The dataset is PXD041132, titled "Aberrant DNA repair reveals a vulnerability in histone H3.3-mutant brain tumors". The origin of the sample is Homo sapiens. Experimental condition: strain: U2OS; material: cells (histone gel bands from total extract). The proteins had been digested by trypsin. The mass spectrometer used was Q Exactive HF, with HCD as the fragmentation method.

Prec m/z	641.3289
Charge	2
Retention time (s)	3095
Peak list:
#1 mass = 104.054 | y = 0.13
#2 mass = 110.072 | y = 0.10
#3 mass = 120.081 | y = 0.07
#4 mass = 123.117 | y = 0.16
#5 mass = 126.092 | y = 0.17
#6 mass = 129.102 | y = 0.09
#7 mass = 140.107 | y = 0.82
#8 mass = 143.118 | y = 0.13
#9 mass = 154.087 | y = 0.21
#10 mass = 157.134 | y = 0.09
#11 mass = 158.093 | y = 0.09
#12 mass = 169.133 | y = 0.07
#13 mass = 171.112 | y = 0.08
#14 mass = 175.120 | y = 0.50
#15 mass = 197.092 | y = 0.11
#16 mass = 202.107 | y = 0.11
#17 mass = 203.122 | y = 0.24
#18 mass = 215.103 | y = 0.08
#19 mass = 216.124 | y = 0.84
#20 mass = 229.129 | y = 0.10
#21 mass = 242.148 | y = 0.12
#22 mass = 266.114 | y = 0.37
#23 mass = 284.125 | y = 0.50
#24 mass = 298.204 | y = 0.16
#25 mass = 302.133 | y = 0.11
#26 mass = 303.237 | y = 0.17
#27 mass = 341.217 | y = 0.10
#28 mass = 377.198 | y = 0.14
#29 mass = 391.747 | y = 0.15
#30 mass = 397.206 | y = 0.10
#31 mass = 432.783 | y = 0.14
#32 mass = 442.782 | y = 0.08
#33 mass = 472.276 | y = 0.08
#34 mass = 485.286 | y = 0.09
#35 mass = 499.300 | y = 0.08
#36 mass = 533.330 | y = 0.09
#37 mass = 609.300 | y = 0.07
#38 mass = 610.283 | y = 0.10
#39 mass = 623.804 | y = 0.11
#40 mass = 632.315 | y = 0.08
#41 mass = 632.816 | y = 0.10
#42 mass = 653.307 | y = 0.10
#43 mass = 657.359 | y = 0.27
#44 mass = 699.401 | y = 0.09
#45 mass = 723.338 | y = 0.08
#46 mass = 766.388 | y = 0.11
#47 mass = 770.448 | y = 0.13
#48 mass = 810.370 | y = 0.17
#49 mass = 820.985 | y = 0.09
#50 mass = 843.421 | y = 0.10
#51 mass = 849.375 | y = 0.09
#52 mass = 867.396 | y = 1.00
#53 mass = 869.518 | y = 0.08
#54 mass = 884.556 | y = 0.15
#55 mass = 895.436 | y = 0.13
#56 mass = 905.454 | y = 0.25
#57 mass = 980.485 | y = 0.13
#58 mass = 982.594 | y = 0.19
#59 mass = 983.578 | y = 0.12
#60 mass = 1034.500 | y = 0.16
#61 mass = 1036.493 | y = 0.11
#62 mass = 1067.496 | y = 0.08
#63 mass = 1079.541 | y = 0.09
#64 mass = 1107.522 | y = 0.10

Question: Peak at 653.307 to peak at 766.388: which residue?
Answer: Here the gap is 113.081, a match for leucine or isoleucine (L/I) with its residue mass of 113.084.

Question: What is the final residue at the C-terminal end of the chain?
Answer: Arginine, R.

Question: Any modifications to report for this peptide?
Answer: No, there is none to report.

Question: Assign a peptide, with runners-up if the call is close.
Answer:
#1 MVRELFEMAR (confidence 99%)

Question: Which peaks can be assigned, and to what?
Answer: y1 175.120 | y3 377.198 | y5 653.307 | y6 766.388 | y7 895.436 | b7 905.454 | b8 1036.493 | b9 1107.522 | y1-NH3 158.093 | y2-NH3 229.129 | y8-NH3 1034.500 | a2 203.122 | a9 1079.541 | prec-H2O++ 632.315 | prec-NH3++ 632.816 | immonium M 104.054 | immonium F 120.081

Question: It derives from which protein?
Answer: 26S proteasome regulatory subunit 7 (PSMC2, P35998), residues 256 to 265.